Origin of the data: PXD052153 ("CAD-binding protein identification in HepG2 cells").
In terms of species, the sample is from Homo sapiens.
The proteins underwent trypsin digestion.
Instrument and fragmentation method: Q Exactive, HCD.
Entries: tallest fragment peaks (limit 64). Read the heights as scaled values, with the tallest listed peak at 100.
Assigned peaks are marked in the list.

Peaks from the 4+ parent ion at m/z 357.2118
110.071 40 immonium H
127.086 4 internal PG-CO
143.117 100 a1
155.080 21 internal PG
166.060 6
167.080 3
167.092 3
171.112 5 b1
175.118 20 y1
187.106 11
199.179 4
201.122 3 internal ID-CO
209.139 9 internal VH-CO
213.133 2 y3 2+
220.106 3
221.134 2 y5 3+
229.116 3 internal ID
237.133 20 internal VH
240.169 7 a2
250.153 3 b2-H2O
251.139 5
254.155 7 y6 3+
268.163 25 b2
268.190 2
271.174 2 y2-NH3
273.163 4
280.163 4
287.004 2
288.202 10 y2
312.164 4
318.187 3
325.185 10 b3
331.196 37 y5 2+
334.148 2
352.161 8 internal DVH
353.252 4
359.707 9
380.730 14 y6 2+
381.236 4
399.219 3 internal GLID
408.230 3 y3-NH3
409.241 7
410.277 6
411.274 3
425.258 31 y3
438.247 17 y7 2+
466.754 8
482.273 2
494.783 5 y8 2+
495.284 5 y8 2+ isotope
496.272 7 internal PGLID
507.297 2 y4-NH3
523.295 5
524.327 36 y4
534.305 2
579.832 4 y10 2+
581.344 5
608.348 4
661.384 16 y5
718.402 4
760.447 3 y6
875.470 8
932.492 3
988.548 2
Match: (cam)-LPGLIDVHVHLR (moderate); or LPGLID(cam)VHVHLR (very low)
The peaks do not settle the modification site.
Precursor neutral mass: 1424.818 Da